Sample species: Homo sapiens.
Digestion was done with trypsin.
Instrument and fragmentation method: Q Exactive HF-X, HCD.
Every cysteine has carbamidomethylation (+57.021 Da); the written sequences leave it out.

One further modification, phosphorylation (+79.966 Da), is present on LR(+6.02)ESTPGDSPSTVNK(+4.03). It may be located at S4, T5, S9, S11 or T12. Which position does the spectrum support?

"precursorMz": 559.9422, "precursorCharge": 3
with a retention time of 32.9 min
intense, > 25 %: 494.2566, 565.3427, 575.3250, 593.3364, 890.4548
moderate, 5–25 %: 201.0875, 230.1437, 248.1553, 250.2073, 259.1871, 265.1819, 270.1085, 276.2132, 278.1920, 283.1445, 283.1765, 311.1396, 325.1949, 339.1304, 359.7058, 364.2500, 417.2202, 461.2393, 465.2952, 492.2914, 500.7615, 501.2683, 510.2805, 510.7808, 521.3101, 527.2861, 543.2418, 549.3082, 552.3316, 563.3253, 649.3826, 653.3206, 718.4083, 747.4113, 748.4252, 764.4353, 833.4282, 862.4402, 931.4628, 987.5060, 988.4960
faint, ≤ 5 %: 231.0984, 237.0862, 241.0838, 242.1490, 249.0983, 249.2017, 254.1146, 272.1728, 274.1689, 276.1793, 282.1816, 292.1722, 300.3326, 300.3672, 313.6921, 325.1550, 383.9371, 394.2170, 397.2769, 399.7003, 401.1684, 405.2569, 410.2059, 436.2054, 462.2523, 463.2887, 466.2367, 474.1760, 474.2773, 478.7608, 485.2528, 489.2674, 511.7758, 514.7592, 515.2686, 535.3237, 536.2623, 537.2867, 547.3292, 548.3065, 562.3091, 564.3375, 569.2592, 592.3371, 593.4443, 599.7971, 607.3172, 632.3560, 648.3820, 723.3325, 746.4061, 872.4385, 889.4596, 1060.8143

It sits on S9: LR(+6.02)ESTPGDS(+79.97)PSTVNK(+4.03). y_6^2+ at 325.1949, y_5 at 552.3316 and y_6 at 649.3826: consistent with S9, not with S11. The evidence from y_6^2+ at 325.1949, y_5 at 552.3316 and y_6 at 649.3826 fits S9 and not T12. S9 fits y_10^2+ at 543.2418, b_5 at 593.3364 and b_7 at 747.4113; the alternative, T5, fails to.

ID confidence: 0.99
Marked peaks: 248.1553 = y_2-17; 259.1871 = b_2-17; 265.1819 = y_2; 270.1085 = internal PGD; 276.2132 = b_2; 292.1722 = internal R(+6.02)E; 325.1949 = y_6^2+; 359.7058 = y_7-98^2+; 364.2500 = y_3; 405.2569 = b_3; 417.2202 = y_8-98^2+; 465.2952 = y_4; 466.2367 = b_9-98^2+; 474.2773 = b_4-18; 492.2914 = b_4; 494.2566 = y_10-98^2+; 514.7592 = b_10-98^2+; 527.2861 = p-98^3+; 543.2418 = y_10^2+; 552.3316 = y_5; 565.3427 = a_5; 575.3250 = b_5-18; 593.3364 = b_5; 632.3560 = y_6-17; 649.3826 = y_6; 718.4083 = y_7-98; 747.4113 = b_7; 833.4282 = y_8-98; 862.4402 = b_8; 890.4548 = y_9-98; 931.4628 = b_9-98; 987.5060 = y_10-98